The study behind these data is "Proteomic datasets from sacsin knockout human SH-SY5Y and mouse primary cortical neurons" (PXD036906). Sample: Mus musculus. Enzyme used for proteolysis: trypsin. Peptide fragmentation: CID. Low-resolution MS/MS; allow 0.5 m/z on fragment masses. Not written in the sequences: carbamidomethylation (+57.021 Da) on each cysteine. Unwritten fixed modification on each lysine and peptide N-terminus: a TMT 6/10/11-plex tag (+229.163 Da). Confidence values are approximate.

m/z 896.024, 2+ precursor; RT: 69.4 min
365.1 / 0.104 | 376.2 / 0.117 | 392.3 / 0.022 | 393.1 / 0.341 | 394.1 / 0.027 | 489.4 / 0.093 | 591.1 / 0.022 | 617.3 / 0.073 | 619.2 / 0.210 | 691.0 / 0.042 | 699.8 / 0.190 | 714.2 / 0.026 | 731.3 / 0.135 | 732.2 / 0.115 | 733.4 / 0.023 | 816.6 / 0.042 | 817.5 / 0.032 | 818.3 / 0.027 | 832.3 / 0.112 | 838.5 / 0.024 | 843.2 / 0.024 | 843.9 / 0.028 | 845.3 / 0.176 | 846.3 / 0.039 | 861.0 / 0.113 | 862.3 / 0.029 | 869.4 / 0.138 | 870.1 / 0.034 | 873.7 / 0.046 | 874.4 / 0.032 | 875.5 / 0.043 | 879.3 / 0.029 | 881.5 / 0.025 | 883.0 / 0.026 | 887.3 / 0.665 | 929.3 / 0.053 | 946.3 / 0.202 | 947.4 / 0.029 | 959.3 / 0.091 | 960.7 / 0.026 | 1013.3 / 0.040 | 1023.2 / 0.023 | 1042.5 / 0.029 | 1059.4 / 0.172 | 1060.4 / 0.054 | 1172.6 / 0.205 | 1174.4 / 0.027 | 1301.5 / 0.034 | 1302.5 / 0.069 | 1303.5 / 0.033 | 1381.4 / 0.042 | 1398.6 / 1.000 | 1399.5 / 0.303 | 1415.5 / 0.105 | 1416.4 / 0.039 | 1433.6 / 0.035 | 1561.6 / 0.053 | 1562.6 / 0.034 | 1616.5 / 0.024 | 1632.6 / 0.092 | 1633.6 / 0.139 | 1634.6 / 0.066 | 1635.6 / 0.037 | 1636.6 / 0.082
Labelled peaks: 376.2 is y1 +K; 489.4 is y2 +L; 617.3 is y3 +Q; 731.3 is y4 +N; 832.3 is y5 +T; 946.3 is y6 +N; 1059.4 is y7 +L; 1172.6 is y8 +L; 1301.5 is y9 +E; 1398.6 is y10 +P; 699.8 is y10++; 393.1 is b1 +Y; 619.2 is b3 +PE; 732.2 is b4 +L; 845.3 is b5 +L; 959.3 is b6 +N; 1060.4 is b7 +T; 1174.4 is b8 +N; 1302.5 is b9 +Q; 1415.5 is b10 +L; 929.3 is y6-NH3; 714.2 is b4-H2O; 365.1 is a1; 591.1 is a3; 887.3 is parent-H2O++; 394.1 is b1 iso1; 733.4 is b4 iso1; 846.3 is b5 iso1; 947.4 is y6 iso1; 1303.5 is b9 iso1; 1399.5 is y10 iso1; 1416.4 is b10 iso1
Proposed sequence: YPELLNTNQLK
Assignment confidence: 99%
Alternatives: none in contention
Modifications: only the fixed ones | Molecular formula: C76[13C]8H137N17[15N]2O23 | Calculated mass: 1790.0344 Da | From protein: Secretogranin-2 (Scg2, Q03517) | Protein's organism: Mus musculus | Observed mass: 1790.033 Da | Stretches of unproven order: none